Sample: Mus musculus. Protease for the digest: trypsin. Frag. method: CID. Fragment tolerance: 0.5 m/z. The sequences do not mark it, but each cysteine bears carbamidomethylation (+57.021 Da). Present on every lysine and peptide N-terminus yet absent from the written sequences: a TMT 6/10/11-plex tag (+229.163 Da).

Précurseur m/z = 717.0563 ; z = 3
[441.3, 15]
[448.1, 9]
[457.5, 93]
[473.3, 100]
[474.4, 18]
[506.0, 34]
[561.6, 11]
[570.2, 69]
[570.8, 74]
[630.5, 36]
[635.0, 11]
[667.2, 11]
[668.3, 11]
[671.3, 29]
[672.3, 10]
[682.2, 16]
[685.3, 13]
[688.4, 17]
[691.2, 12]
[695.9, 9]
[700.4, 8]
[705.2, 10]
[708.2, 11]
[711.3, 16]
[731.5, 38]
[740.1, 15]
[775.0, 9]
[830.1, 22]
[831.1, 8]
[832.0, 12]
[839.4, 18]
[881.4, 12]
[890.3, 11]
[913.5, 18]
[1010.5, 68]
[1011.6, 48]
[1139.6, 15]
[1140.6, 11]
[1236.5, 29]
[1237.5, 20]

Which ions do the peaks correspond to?
| m/z | ion |
|---|---|
| 473.3 | y(2)+ +PK |
| 688.4 | y(4)+ +SQ |
| 913.5 | y(7)+ +PGA |
| 457.5 | y(7)++ |
| 1139.6 | y(9)+ +PE |
| 570.8 | y(9)++ |
| 635.0 | y(10)++ +E |
| 691.2 | y(11)++ +L |
| 740.1 | y(12)++ +P |
| 671.3 | b(5)+ |
| 881.4 | b(7)+ +PL |
| 441.3 | b(7)++ |
| 1010.5 | b(8)+ +E |
| 506.0 | b(8)++ |
| 1236.5 | b(10)+ +PE |
| 667.2 | b(11)++ +P |
| 695.9 | b(12)++ +G |
| 731.5 | b(13)++ +A |
| 775.0 | b(14)++ +S |
| 839.4 | b(15)++ +Q |
| 711.3 | precursor-H2O+++ |
| 474.4 | y(2)+ M+1 |
| 672.3 | b(5)+ M+1 |
| 1011.6 | b(8)+ M+1 |
| 1140.6 | y(9)+ M+1 |
| 1237.5 | b(10)+ M+1 |

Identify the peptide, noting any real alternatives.
1) EGSPAPLEPEPGASQPK	0.99

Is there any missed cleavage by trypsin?
It has none.

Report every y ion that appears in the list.
y2, y4, y7, y9, y10, y11 and y12.

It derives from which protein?
Forkhead box protein K2 (Foxk2, Q3UCQ1), residues 387 to 403.